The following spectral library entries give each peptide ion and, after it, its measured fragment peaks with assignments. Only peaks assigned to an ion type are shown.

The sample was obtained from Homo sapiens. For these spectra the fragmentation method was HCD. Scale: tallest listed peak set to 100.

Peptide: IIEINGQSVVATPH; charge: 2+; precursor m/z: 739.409
[101.072,5] = imm(Q)
[102.056,5] = imm(E)
[110.072,16] = imm(H)
[143.119,6] = internal-VA-CO
[156.078,39] = y1
[171.114,9] = internal-VA
[199.182,100] = a2
[200.140,6] = internal-IN-CO
[215.140,28] = internal-IE-CO
[227.177,82] = b2
[228.135,7] = internal-IN
[235.121,27] = y2-H2O
[243.135,32] = internal-IE
[253.131,74] = y2
[300.133,5] = internal-NGQ
[354.180,20] = y3
[356.221,63] = b3
[407.202,6] = y4-H2O
[425.216,22] = y4
[524.284,9] = y5
[623.350,5] = y6
[710.376,17] = y7
[895.459,18] = y9
[1009.515,35] = y10
[1122.583,16] = y11
[1251.627,23] = y12
Estimated probability: 99%

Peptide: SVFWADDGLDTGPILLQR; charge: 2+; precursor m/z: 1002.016
[159.092,72] = imm(W)
[159.112,20] = a2
[169.098,7] = b2-H2O
[171.113,6] = internal-GL
[175.119,28] = y1
[183.149,14] = internal-PI-CO
[187.108,44] = b2
[201.123,43] = internal-LD-CO
[211.144,13] = internal-PI
[229.119,22] = internal-LD
[242.150,7] = internal-LQ
[258.125,6] = internal-WA
[303.177,32] = y2
[334.177,50] = b3
[405.193,7] = internal-FWA
[416.262,57] = y3
[488.178,7] = internal-WADD
[502.245,6] = b4-H2O
[529.347,37] = y4
[573.286,10] = b5-H2O
[591.295,21] = b5
[739.486,32] = y6
[897.556,74] = y8
[994.580,21] = y9-H2O
[995.559,18] = y9-NH3
[1012.582,86] = y9
[1107.653,6] = y10-H2O
[1125.667,24] = y10
[1182.689,69] = y11
[1297.716,46] = y12
[1395.712,6] = y13-NH3
[1412.742,100] = y13
[1483.783,91] = y14
Estimated probability: 99%